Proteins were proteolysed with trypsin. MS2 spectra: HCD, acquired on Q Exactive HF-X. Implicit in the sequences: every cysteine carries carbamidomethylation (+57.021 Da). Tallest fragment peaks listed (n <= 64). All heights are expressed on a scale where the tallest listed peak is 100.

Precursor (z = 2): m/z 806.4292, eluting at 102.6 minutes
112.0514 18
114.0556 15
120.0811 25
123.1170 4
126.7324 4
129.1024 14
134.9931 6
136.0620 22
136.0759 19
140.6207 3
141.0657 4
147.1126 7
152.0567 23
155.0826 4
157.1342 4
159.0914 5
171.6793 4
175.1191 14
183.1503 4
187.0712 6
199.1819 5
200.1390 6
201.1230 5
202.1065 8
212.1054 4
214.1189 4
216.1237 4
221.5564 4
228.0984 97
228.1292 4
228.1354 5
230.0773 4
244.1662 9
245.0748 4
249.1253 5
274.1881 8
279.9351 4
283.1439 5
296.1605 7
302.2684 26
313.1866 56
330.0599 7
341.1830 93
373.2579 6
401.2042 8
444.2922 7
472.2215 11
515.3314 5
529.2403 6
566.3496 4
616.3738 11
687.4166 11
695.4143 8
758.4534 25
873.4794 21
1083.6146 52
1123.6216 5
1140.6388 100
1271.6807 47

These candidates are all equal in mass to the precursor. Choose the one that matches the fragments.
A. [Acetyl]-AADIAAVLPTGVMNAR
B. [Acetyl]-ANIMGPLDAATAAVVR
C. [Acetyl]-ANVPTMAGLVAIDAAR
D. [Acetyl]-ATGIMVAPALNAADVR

Final answer: B, [Acetyl]-ANIMGPLDAATAAVVR.

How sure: very high
Peak assignments: 175.1191 -> y(1) | 274.1881 -> y(2) | 373.2579 -> y(3) | 444.2922 -> y(4) | 515.3314 -> y(5) | 616.3738 -> y(6) | 687.4166 -> y(7) | 758.4534 -> y(8) | 873.4794 -> y(9) | 1083.6146 -> y(11) | 1140.6388 -> y(12) | 1271.6807 -> y(13) | 114.0556 -> b(1) | 228.0984 -> b(2) | 341.1830 -> b(3) | 472.2215 -> b(4) | 529.2403 -> b(5) | 1123.6216 -> y(12)-17 | 313.1866 -> a(3) | 155.0826 -> int. GP | 187.0712 -> int. DA | 200.1390 -> int. NI-28 | 228.1354 -> int. NI